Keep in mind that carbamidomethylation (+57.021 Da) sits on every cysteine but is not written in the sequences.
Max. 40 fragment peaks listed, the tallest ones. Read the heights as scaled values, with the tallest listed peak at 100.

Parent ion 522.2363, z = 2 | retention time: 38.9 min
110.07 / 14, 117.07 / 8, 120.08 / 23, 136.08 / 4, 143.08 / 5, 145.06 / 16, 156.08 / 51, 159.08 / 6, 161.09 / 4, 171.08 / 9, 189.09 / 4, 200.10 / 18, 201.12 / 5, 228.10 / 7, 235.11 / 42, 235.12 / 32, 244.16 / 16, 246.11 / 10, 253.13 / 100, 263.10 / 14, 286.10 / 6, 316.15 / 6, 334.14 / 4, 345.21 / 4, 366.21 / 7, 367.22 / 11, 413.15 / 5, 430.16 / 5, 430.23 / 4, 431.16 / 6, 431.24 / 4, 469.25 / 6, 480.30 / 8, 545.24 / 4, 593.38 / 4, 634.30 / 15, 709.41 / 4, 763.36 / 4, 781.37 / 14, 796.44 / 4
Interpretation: DFFSSDTPK
Certainty: firm
Modified residues: none; Calculated mass: 1042.4607 Da; Precursor mass error: -2.6 ppm; Matched intensity: 26%; Bond coverage: 4 of 8; Precursor neutral mass: 1042.458 Da; Specificity: one end was not made by the enzyme; Order taken from the database: D1-F2, S4-D6, P8-K9
Fragment assignments:
244.16 → y2
345.21 → y3
634.30 → y6
781.37 → y7
263.10 → b2
763.36 → y7-18
235.11 → a2
120.08 → imm. F

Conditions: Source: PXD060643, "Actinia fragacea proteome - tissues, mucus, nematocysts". Taxon: Actinia fragacea. Recorded for this sample: extract: SDT buffer protein extract, trypsin digest. Enzyme: trypsin. Acquisition: HCD on Q Exactive HF.